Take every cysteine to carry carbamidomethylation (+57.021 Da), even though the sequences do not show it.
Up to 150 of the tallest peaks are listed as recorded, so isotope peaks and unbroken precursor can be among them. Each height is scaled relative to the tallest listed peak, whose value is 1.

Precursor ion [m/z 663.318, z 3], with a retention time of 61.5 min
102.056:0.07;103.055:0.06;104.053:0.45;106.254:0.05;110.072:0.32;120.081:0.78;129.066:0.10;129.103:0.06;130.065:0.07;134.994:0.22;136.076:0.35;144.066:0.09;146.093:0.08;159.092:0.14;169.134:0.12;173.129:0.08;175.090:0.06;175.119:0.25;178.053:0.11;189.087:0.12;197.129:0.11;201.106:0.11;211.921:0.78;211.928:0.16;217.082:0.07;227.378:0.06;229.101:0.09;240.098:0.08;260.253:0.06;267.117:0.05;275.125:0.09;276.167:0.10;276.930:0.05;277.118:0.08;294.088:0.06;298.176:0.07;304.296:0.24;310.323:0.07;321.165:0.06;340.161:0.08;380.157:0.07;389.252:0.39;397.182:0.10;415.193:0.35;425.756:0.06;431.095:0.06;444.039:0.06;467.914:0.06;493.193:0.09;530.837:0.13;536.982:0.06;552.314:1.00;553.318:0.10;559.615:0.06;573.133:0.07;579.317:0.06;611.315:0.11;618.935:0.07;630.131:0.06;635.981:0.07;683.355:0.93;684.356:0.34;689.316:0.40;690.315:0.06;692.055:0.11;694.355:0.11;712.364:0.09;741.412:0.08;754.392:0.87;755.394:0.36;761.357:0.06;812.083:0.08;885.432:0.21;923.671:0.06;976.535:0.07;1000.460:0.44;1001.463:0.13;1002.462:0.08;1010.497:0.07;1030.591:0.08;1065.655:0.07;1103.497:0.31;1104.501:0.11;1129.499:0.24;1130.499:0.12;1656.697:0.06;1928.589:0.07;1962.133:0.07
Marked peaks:
175.119: y1+
276.167: y2+
389.252: y3+
552.314: y4+
683.355: y5+
754.392: y6+
885.432: y7+
1000.460: y8+
1129.499: y9+
689.316: y11++
129.066: b2+
415.193: b5+
611.315: b7+
712.364: b8+
1103.497: b11+
397.182: b5-H2O+
694.355: b8-H2O+
169.134: internal-PV-CO
197.129: internal-PV
277.118: internal-FE
298.176: internal-PVT
493.193: internal-TFED
102.056: immonium E
104.053: immonium M
120.081: immonium F
136.076: immonium Y
553.318: y4+ 13C
684.356: y5+ 13C
755.394: y6+ 13C
1001.463: y8+ 13C
1002.462: y8+ 13C2
1104.501: b11+ 13C
1130.499: y9+ 13C
Candidates, best first: {"AGSQAPVTFEDMAMYLTR": "high"}
Mods: none
Chemical formula: C86H134N22O28S2
Share of listed intensity explained: 63%
Taxon: Homo sapiens
Neutral mass: 1986.932 Da

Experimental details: The sample was prepared from Homo sapiens. Sample details: strain: U2OS; material: cells; method: Q Exactive HF; fraction: F5. Fragmentation used: HCD.